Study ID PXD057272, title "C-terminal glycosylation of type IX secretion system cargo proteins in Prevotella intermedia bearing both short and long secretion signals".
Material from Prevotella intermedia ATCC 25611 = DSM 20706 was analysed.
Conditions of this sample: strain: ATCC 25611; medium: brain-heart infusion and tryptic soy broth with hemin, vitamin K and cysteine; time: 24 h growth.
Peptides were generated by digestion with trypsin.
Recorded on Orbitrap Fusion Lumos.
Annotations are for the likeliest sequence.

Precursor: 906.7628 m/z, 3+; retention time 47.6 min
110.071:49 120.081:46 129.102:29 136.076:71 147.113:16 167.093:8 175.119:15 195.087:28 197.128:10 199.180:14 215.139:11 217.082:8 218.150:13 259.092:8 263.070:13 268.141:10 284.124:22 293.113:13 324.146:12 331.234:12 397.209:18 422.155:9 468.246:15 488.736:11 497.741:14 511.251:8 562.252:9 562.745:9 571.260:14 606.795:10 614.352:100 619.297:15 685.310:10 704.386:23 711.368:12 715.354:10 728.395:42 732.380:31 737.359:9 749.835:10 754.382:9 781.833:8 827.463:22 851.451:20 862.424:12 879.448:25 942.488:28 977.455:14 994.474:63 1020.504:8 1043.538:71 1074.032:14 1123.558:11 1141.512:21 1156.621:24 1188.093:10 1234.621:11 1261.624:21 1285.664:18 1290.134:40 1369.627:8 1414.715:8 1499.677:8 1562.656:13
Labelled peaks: 147.113: y1; 218.150: y2; 331.234: y3; 614.352: y6; 728.395: y7; 827.463: y8; 942.488: y9; 1043.538: y10; 1156.621: y11; 1285.664: y12; 1414.715: y13; 619.297: b5; 732.380: b6; 879.448: b7; 994.474: b8; 497.741: b8²⁺; 1141.512: b9; 571.260: b9²⁺; 1562.656: b12; 781.833: b12²⁺; 129.102: y1-H2O; 711.368: y7-NH3; 268.141: b2-NH3; 715.354: b6-NH3; 862.424: b7-NH3; 977.455: b8-NH3; 488.736: b8-H2O²⁺; 562.252: b9-H2O²⁺; 562.745: b9-NH3²⁺; 1369.627: b11-CH4SO; 704.386: a6; 851.451: a7; 197.128: internal IT-H2O; 215.139: internal IT; 217.082: internal TD; 259.092: internal EE; 263.070: internal DM[Oxidation]; 284.124: internal PGE; 293.113: internal YE; 397.209: internal PGEL; 422.155: internal YEE; 468.246: internal PGELA; 120.081: Imm-F; 136.076: Imm-Y
Top hit: QRYGNLFDM[Oxidation]YEEITDVNPGELAK 99%
Elemental formula: C119H180N30O41S
Share of listed intensity explained: 76%
From protein: succinate dehydrogenase (sdhA, A0A0S3UKA6)
Position in protein: 381-403
Organism: Prevotella intermedia
Stretches of unproven order: Q1-N5, P18-E20